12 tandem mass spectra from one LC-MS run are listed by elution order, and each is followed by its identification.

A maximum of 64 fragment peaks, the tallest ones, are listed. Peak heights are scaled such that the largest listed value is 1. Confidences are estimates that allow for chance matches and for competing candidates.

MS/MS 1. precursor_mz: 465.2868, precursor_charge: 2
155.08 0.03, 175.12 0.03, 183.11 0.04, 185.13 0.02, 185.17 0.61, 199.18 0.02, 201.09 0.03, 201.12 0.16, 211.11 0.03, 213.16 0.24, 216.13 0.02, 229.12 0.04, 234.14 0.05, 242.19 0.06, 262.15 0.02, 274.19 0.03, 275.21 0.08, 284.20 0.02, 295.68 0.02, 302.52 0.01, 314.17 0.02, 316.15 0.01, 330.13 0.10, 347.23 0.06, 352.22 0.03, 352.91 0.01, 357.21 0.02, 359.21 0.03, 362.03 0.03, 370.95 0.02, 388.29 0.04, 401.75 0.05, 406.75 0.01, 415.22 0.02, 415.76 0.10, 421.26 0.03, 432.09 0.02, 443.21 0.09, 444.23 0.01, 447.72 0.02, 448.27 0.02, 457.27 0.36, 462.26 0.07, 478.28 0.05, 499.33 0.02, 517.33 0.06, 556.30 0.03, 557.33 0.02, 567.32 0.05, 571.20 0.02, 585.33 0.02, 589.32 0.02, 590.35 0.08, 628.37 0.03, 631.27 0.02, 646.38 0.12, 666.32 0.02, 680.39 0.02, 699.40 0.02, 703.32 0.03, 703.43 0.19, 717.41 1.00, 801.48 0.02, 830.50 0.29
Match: VLAEELKK (prob. 99%)
Formula: C42H76N10O13; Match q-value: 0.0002; Source protein: Serine hydroxymethyltransferase (glyA, O66776); Residues: 291-298; Taxon: Aquifex aeolicus; Neutral mass: 928.559 Da
Matched peaks: int. LA = 185.13; a2 = 185.17; int. AE = 201.09; b2 = 213.16; int. LK = 242.19; y2 = 275.21; b3 = 284.20; int. LAE = 314.17; int. AEE = 330.13; y6++ = 359.21; y3 = 388.29; y7-H2O++ = 406.75; y7++ = 415.76; int. LAEE = 443.21; y4-H2O = 499.33; y4 = 517.33; y5-H2O = 628.37; y5 = 646.38; y6-H2O = 699.40; y6 = 717.41; y7 = 830.50
Apparently also in the isolation window: EVLKDISK (2+), giving b2 = 229.12; y2 = 234.14; y3 = 347.23; y4 = 462.26; b5 = 585.33; y5 = 590.35; y6 = 703.43

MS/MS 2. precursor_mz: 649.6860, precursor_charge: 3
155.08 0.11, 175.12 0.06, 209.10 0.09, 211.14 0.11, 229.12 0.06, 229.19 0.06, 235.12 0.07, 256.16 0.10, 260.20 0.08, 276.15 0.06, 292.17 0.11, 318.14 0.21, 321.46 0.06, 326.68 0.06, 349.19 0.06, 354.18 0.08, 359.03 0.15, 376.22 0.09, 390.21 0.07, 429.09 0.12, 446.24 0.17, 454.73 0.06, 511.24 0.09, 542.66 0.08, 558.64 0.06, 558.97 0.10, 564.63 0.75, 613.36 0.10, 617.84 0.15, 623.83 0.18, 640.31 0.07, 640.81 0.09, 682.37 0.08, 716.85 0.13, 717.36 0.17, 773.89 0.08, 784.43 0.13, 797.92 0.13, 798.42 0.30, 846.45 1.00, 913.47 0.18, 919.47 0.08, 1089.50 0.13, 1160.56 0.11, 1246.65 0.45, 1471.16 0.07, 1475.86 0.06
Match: AALPGYKPHVEGNPQQIK (prob. 90%)
Formula: C88H139N25O25; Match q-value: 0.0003; Source protein: Acetolactate synthase (ilvB, O66759); Residues: 182-199; Taxon: Aquifex aeolicus; Neutral mass: 1946.036 Da
Matched peaks: b3 = 256.16; y2 = 260.20; int. PGY = 318.14; int. GYK = 349.19; int. PQQ = 354.18; int. PGYK = 446.24; y15+++ = 564.63; y5 = 613.36; y11++ = 623.83; y7 = 784.43; y14++ = 797.92; y15++ = 846.45; y8 = 913.47; y11 = 1246.65

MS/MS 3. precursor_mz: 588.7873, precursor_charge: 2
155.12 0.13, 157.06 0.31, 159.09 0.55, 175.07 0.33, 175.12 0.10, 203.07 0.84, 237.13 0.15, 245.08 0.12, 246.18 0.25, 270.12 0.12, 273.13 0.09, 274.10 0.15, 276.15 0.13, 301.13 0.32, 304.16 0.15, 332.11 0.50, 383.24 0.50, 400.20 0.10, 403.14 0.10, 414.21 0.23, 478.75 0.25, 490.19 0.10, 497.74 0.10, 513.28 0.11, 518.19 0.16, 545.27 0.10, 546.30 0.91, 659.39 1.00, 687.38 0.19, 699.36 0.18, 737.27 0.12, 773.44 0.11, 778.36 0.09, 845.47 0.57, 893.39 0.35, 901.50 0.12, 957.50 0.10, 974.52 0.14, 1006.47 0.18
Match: SDEWIYHVK (prob. 99%)
Formula: C55H77N13O16; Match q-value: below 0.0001; Source protein: Lipoate-protein ligase A (lplA, O67557); Residues: 305-313; Taxon: Aquifex aeolicus; Neutral mass: 1175.560 Da
Matched peaks: immonium W = 159.09; a2 = 175.07; b2 = 203.07; int. HV = 237.13; int. DE = 245.08; y2 = 246.18; int. YH = 301.13; b3 = 332.11; y3 = 383.24; int. YHV = 400.20; int. IYH = 414.21; y7-H2O++ = 478.75; int. IYHV = 513.28; b4 = 518.19; y8++ = 545.27; y4 = 546.30; y5 = 659.39; y6 = 845.47; y7-NH3 = 957.50; y7 = 974.52

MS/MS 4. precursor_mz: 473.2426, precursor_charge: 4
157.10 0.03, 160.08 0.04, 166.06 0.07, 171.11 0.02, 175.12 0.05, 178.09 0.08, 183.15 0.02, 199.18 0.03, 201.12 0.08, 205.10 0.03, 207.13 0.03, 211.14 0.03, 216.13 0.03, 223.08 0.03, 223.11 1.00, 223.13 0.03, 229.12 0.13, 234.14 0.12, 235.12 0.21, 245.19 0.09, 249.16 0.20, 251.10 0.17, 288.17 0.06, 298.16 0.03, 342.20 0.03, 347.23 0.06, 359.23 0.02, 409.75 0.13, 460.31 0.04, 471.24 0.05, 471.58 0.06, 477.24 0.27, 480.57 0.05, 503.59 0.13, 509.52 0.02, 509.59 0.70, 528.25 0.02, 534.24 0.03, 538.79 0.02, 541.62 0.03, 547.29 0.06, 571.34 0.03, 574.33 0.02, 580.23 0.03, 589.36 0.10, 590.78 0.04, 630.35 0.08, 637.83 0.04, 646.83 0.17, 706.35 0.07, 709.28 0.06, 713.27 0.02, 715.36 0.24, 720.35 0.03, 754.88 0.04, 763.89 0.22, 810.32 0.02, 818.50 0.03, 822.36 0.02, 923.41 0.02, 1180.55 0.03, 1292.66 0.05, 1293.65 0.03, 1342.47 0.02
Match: SYIPHSEEETKEILSK (prob. 99%)
Formula: C83H132N20O30; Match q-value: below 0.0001; Source protein: Probable glycine dehydrogenase (decarboxylating) subunit 1 (gcvPA, O67193); Residues: 2-17; Taxon: Aquifex aeolicus; Neutral mass: 1888.941 Da
Matched peaks: int. IP-CO = 183.15; int. LS = 201.12; int. PH-CO = 207.13; int. IP = 211.14; y2-H2O = 216.13; a2 = 223.11; y2 = 234.14; int. PH = 235.12; b2 = 251.10; y3 = 347.23; y6++ = 359.23; y7++ = 409.75; y4 = 460.31; y12+++ = 477.24; y13+++ = 509.59; y9++ = 538.79; y14+++ = 547.29; y5-H2O = 571.34; int. PHSEE = 580.23; y5 = 589.36; y11-H2O++ = 637.83; y11++ = 646.83; y12-H2O++ = 706.35; int. PHSEEE = 709.28; y12++ = 715.36; y13-H2O++ = 754.88; y13++ = 763.89; y7 = 818.50; y11 = 1292.66

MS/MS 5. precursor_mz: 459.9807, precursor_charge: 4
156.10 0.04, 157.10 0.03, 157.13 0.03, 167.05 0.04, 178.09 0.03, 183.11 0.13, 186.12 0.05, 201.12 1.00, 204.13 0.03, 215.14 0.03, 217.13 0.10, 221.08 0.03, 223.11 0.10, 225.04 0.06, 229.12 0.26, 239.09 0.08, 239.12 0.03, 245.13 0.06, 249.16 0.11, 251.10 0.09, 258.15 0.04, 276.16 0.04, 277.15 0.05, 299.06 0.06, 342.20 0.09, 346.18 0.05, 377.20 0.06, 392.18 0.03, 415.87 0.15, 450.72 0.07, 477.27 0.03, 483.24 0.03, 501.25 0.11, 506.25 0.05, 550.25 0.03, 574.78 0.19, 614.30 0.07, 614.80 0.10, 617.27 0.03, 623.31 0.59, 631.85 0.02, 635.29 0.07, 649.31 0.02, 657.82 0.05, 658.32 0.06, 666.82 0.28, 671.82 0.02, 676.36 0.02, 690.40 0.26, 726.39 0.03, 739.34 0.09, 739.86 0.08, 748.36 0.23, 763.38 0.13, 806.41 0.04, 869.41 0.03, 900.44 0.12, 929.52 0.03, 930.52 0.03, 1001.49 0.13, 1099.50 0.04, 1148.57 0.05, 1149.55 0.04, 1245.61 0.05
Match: LDIYSPFTHKEETEK (prob. 99%)
Formula: C83H125N19O28; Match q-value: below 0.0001; Source protein: Glutaredoxin-like protein (gua, O66753); Residues: 62-76; Taxon: Aquifex aeolicus; Neutral mass: 1835.894 Da
Matched peaks: a2 = 201.12; int. PF-CO = 217.13; int. YS-CO = 223.11; b2 = 229.12; int. TH = 239.12; int. PF = 245.13; int. IY-CO = 249.16; int. YS = 251.10; y2-H2O = 258.15; y2 = 276.16; int. IY = 277.15; b3 = 342.20; int. PFT = 346.18; y3 = 377.20; int. DIY = 392.18; y10+++ = 415.87; int. PFTH = 483.24; y8++ = 501.25; y4 = 506.25; y9++ = 574.78; y10-H2O++ = 614.30; y10-H2O++ isotope = 614.80; y5-H2O = 617.27; y10++ = 623.31; y5 = 635.29; b11-NH3++ = 657.82; b11-NH3++ isotope = 658.32; y11++ = 666.82; y12-H2O++ = 739.34; y12++ = 748.36; y6 = 763.38; y7 = 900.44; y8 = 1001.49; y10 = 1245.61

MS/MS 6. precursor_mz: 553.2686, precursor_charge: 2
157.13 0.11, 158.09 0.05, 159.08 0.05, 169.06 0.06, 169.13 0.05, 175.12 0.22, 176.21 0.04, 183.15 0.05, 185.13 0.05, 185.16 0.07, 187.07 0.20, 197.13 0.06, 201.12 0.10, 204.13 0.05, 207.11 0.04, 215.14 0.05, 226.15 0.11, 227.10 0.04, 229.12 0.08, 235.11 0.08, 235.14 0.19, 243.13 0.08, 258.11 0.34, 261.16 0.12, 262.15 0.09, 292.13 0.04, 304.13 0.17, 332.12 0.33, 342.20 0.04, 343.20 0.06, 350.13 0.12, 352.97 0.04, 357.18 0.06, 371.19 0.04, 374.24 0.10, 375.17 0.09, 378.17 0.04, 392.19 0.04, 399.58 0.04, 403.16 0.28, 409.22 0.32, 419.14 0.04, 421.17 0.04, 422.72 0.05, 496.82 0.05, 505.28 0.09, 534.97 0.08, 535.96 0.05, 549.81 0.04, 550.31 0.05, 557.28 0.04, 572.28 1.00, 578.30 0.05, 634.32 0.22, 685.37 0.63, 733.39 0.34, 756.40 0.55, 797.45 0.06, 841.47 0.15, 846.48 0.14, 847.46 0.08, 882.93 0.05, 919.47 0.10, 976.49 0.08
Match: EGYALYFSR (prob. 99%)
Formula: C52H72N12O15; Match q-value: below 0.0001; Source protein: 3-deoxy-manno-octulosonate cytidylyltransferase (kdsB, O66914); Residues: 141-149; Taxon: Aquifex aeolicus; Neutral mass: 1104.523 Da
Matched peaks: int. AL-CO = 157.13; y1-NH3 = 158.09; a2 = 159.08; b2-H2O = 169.06; y1 = 175.12; int. AL = 185.13; b2 = 187.07; int. YA-CO = 207.11; int. YA = 235.11; y2 = 262.15; int. GYA = 292.13; b3-H2O = 332.12; b3 = 350.13; y3-NH3 = 392.19; b4-H2O = 403.16; y3 = 409.22; b4 = 421.17; y4 = 572.28; y5 = 685.37; y6 = 756.40; y7 = 919.47; y8 = 976.49

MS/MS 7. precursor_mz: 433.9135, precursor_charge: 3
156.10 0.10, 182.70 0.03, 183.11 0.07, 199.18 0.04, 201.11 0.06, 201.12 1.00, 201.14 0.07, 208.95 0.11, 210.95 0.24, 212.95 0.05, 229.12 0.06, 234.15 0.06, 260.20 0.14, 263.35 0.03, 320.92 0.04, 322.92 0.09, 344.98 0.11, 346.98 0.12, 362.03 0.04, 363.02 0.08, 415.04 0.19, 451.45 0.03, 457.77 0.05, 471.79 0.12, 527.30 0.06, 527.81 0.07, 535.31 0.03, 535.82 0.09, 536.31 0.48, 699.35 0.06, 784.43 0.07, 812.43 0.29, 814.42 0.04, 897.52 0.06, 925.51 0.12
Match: DIENLRDAILK (prob. 90%)
Formula: C56H98N16O19; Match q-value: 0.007; Source protein: Flagellin (flaA, O67803); Residues: 115-125; Taxon: Aquifex aeolicus; Neutral mass: 1298.719 Da
Matched peaks: a2 = 201.12; b2 = 229.12; y2 = 260.20; y8++ = 471.79; y9-H2O++ = 527.30; y9-NH3++ = 527.81; y9++ = 536.31

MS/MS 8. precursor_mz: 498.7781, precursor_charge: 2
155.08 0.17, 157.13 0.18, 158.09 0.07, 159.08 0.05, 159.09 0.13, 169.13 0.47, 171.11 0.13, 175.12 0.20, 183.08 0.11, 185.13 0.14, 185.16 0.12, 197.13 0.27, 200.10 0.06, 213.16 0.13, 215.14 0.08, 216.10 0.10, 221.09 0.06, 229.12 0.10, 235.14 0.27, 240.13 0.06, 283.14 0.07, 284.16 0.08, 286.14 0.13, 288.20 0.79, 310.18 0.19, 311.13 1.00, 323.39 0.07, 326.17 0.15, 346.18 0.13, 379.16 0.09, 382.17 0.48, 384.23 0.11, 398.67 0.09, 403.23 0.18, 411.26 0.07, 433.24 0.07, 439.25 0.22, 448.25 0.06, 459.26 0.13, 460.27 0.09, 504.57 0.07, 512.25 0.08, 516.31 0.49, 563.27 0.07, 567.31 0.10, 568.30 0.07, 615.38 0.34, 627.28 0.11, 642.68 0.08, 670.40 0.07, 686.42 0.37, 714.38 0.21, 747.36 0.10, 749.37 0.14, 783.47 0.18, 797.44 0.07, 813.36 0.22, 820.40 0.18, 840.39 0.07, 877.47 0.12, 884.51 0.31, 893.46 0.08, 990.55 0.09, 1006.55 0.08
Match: [Gln->pyro-Glu]-QAQAVLDLR (prob. 99%)
Formula: C43H73N13O14; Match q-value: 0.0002; Source protein: Type 2 topoisomerase subunit A (gyrA, O67108); Residues: 418-426; Taxon: Aquifex aeolicus; Neutral mass: 995.542 Da
Matched peaks: a2 = 155.08; y1-NH3 = 158.09; int. AV = 171.11; y1 = 175.12; b2 = 183.08; int. VL-CO = 185.16; int. AQ = 200.10; int. VL = 213.16; int. LD = 229.12; a3 = 283.14; y2 = 288.20; b3 = 311.13; b4 = 382.17; y3 = 403.23; y4 = 516.31; y5 = 615.38; y6 = 686.42

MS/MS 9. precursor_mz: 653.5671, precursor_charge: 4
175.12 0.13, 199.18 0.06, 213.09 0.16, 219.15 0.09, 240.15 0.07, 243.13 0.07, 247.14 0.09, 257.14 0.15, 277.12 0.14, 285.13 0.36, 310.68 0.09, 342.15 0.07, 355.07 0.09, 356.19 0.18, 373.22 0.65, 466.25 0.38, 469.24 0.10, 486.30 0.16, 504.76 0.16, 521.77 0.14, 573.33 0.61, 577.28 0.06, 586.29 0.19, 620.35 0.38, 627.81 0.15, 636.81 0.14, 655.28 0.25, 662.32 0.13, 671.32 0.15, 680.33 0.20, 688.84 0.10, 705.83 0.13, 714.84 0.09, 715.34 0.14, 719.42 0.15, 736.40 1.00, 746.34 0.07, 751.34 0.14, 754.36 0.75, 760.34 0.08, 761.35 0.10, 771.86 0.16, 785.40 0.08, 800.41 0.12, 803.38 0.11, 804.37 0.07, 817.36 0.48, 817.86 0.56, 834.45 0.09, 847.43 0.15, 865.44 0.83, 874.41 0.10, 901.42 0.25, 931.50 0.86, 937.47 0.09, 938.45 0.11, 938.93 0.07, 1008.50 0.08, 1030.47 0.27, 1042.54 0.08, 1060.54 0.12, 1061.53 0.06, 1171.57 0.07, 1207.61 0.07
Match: HFGPTFIHAYTSC[Carbamidomethyl]NIEYSIPTR (prob. 99%)
Formula: C119H171N31O34S; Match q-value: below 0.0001; Source protein: Ferredoxin oxidoreductase beta subunit (forB2, O67230); Residues: 227-248; Taxon: Aquifex aeolicus; Neutral mass: 2610.239 Da
Matched peaks: y1 = 175.12; int. IE = 243.13; a2 = 257.14; b2 = 285.13; b3 = 342.15; y3-NH3 = 356.19; y3 = 373.22; b8++ = 469.24; y4 = 486.30; b9++ = 504.76; y5 = 573.33; b10-H2O++ = 577.28; b10++ = 586.29; b11-H2O++ = 627.81; b11++ = 636.81; b12-H2O++ = 671.32; b12++ = 680.33; y6 = 736.40; b13-H2O++ = 751.34; b13++ = 760.34; b7 = 800.41; b14++ = 817.36; b14++ isotope = 817.86; y7-H2O = 847.43; y7 = 865.44; b8 = 937.47; b9 = 1008.50; b10 = 1171.57

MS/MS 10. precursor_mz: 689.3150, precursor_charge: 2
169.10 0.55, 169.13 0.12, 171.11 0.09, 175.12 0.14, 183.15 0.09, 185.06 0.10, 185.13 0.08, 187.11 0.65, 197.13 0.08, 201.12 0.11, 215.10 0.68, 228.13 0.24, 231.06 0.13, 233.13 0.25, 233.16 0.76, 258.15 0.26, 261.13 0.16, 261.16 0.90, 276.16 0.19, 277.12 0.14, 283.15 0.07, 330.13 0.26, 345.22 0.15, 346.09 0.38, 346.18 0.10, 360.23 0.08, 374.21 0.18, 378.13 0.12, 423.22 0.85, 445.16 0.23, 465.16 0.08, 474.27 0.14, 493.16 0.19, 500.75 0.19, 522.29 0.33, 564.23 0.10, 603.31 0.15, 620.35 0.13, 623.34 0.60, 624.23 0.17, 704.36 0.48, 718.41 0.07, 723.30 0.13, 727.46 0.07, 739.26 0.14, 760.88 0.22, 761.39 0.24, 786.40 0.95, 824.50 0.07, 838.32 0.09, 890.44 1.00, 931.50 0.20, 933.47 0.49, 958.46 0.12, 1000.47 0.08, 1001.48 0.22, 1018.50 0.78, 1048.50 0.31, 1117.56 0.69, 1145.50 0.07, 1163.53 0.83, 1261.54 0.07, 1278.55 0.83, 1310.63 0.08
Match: VDDDFYTVFEK (prob. 99%)
Formula: C64H88N12O22; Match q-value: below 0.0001; Source protein: sulfiredoxin (aq_324, O66661); Residues: 232-242; Taxon: Aquifex aeolicus; Neutral mass: 1376.615 Da
Matched peaks: a2 = 187.11; int. TV = 201.12; b2 = 215.10; int. DD = 231.06; y2-H2O = 258.15; y2 = 276.16; int. FE = 277.12; b3 = 330.13; int. DDD = 346.09; int. DDF = 378.13; y3 = 423.22; b4 = 445.16; int. DDDF = 493.16; y4 = 522.29; y5 = 623.34; y6 = 786.40; b7-H2O = 838.32; y7 = 933.47; y8 = 1048.50; y9-H2O = 1145.50; y9 = 1163.53; y10 = 1278.55
Apparently also in the isolation window: FLVQWTEEGIR (2+), giving y1 = 175.12; b2 = 261.16; y3 = 345.22; b3 = 360.23; y4 = 474.27; y5 = 603.31; y6 = 704.36; y7 = 890.44; y8 = 1018.50; y9 = 1117.56

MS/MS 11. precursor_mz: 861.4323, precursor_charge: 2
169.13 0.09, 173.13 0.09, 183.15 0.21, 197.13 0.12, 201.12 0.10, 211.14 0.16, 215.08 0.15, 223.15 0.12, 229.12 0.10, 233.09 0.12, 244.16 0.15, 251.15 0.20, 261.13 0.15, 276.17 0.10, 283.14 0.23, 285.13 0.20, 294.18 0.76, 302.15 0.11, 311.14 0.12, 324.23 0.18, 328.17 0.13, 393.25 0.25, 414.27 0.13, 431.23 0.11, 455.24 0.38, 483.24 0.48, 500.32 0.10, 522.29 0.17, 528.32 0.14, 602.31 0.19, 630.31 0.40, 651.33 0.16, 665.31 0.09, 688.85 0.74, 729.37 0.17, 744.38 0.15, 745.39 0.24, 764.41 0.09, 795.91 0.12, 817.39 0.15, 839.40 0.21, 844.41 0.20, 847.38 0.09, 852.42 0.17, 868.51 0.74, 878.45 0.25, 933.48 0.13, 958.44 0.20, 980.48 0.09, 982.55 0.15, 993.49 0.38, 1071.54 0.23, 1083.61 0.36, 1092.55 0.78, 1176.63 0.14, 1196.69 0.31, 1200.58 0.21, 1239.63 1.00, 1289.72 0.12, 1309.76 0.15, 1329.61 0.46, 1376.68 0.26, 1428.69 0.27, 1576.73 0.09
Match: MTLHFVDNLEEVFK (prob. 99%)
Formula: C79H120N18O23S; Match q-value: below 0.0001; Source protein: Lon protease (lon, O66605); Residues: 769-782; Taxon: Aquifex aeolicus; Neutral mass: 1720.850 Da
Matched peaks: int. EV-CO = 201.12; b2-H2O = 215.08; int. LH-CO = 223.15; int. EV = 229.12; b2 = 233.09; int. LH = 251.15; y2-H2O = 276.17; int. HF = 285.13; y2 = 294.18; b3-H2O = 328.17; y3 = 393.25; y7-NH3++ = 431.23; a4 = 455.24; b4 = 483.24; y4 = 522.29; a5 = 602.31; b5 = 630.31; y5 = 651.33; b11++ = 665.31; y11++ = 688.85; b6 = 729.37; y12++ = 745.39; y6 = 764.41; y13++ = 795.91; b7 = 844.41; p-H2O++ = 852.42; y7 = 878.45; b8 = 958.44; y8 = 993.49; b9 = 1071.54; y9 = 1092.55; b10 = 1200.58; y10 = 1239.63; b11 = 1329.61; y11 = 1376.68; b12 = 1428.69

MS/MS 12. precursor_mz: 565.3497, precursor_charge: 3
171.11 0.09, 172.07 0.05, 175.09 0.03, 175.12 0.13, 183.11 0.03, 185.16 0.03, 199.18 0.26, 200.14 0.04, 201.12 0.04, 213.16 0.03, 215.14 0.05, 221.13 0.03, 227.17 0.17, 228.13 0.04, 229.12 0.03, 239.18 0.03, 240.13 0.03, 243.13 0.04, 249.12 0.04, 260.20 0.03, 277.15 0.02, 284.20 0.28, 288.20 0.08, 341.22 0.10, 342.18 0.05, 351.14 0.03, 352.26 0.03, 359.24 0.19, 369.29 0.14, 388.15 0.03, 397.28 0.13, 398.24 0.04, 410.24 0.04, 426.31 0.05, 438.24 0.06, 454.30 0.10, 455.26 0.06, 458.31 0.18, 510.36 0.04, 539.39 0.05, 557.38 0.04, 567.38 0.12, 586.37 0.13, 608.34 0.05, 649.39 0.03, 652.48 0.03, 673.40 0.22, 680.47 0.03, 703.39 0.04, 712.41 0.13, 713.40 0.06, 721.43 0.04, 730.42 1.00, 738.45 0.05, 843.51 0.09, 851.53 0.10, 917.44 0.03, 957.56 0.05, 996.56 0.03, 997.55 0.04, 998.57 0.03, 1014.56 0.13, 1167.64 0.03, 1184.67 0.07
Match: ILGIIGLGNIGSQVAIR (prob. 99%)
Formula: C76H136N22O21; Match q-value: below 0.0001; Source protein: D-3-phosphoglycerate dehydrogenase (serA, O67741); Residues: 143-159; Taxon: Aquifex aeolicus; Neutral mass: 1693.027 Da
Matched peaks: int. LG = 171.11; int. GN = 172.07; y1 = 175.12; a2 = 199.18; int. NI-CO = 200.14; b2 = 227.17; int. NI = 228.13; b3 = 284.20; y2 = 288.20; int. GIIG = 341.22; int. GLGN = 342.18; y3 = 359.24; a4 = 369.29; b4 = 397.28; int. LGNI = 398.24; y4 = 458.31; b5 = 510.36; a6 = 539.39; b6 = 567.38; y5 = 586.37; y13++ = 649.39; a7 = 652.48; y6 = 673.40; b7 = 680.47; y7-H2O = 712.41; y7-NH3 = 713.40; y7 = 730.42; y8 = 843.51; b9 = 851.53; y9 = 957.56; y10-H2O = 996.56; y10-NH3 = 997.55; y10 = 1014.56; y12-NH3 = 1167.64; y12 = 1184.67

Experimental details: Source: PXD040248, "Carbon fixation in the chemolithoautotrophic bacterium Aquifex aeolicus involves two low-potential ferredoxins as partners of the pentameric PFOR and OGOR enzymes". Sample from Aquifex aeolicus. Conditions of this sample: strain: VF5; material: cells; medium: SME mineral medium with H2/CO2 and thiosulfate; time: late exponential phase; extract: soluble fraction. The protease used was trypsin. Acquisition details: instrument Q Exactive, fragmentation HCD.